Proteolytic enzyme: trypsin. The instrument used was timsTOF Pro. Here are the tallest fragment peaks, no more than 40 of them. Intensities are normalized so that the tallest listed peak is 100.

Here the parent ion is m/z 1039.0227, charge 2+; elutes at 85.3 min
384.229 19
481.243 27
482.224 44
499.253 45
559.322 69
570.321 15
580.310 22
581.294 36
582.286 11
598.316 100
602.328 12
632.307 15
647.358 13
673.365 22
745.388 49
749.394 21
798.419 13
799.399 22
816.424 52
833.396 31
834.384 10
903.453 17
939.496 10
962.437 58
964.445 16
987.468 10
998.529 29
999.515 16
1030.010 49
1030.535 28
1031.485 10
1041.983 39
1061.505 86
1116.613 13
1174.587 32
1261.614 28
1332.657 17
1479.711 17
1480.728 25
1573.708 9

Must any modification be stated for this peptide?
Yes, carbamidomethylation on C13.

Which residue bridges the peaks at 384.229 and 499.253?
That is a gap of 115.024, so it matches aspartate (D) (residue mass 115.027).

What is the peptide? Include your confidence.
QAALDVFASIVEC(cam)NPSTVR
Assignment confidence: 99%

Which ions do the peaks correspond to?
559.322 = y5, 673.365 = y6, 833.396 = y7, 962.437 = y8, 1061.505 = y9, 1174.587 = y10, 1261.614 = y11, 1332.657 = y12, 1479.711 = y13, 384.229 = b4, 499.253 = b5, 598.316 = b6, 745.388 = b7, 816.424 = b8, 903.453 = b9, 481.243 = b5-H2O, 482.224 = b5-NH3, 580.310 = b6-H2O, 581.294 = b6-NH3, 798.419 = b8-H2O, 799.399 = b8-NH3, 998.529 = b10-H2O, 999.515 = b10-NH3, 570.321 = a6, 1030.010 = precursor-H2O++

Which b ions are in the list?
b4, b5, b6, b7, b8 and b9.

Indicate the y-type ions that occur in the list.
y5, y6, y7, y8, y9, y10, y11, y12 and y13.

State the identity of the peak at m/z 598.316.
The peak at m/z 598.316 is the ion b6, which here means the first 6 residues (QAALDV), charge 1+.

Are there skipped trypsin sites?
None.